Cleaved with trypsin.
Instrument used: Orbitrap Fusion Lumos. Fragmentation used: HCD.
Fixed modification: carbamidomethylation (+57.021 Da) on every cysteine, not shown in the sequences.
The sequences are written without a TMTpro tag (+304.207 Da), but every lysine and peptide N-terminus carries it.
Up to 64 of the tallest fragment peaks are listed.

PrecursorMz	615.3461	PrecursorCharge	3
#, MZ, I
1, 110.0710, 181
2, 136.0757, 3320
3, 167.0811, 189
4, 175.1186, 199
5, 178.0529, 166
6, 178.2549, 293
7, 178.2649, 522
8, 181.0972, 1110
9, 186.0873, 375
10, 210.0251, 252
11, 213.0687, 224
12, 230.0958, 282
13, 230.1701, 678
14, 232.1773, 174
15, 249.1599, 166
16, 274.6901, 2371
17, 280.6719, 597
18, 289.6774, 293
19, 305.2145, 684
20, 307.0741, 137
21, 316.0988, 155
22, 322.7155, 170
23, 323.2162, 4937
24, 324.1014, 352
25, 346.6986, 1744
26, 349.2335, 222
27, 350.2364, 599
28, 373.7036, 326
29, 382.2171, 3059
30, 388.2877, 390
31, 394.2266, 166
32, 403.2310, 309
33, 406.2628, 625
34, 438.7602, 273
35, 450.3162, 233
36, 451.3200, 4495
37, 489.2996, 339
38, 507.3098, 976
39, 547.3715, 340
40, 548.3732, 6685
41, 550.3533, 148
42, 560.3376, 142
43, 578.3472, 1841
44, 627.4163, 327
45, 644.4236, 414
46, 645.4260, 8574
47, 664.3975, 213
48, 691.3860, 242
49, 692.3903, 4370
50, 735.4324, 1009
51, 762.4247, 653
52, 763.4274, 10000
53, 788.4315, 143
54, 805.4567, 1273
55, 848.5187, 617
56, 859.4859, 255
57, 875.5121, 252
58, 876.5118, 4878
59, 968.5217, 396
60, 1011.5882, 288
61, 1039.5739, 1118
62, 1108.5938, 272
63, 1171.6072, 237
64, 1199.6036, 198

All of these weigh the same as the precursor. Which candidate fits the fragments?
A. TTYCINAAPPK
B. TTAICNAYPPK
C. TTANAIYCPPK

Result: C, TTANAIYCPPK.

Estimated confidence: near certain, 99%
Ion assignments: 451.3200 is y1; 548.3732 is y2; 274.6901 is y2++; 645.4260 is y3; 323.2162 is y3++; 805.4567 is y4; 403.2310 is y4++; 968.5217 is y5; 406.2628 is b1; 507.3098 is b2; 578.3472 is b3; 692.3903 is b4; 763.4274 is b5; 876.5118 is b6; 1039.5739 is b7; 1199.6036 is b8; 627.4163 is y3-H2O; 788.4315 is y4-NH3; 489.2996 is b2-H2O; 560.3376 is b3-H2O; 859.4859 is b6-NH3; 550.3533 is a3; 664.3975 is a4; 735.4324 is a5; 848.5187 is a6; 1171.6072 is a8; 186.0873 is int AN; 324.1014 is int YC; 136.0757 is immonium Y; 305.2145 is cleaved tag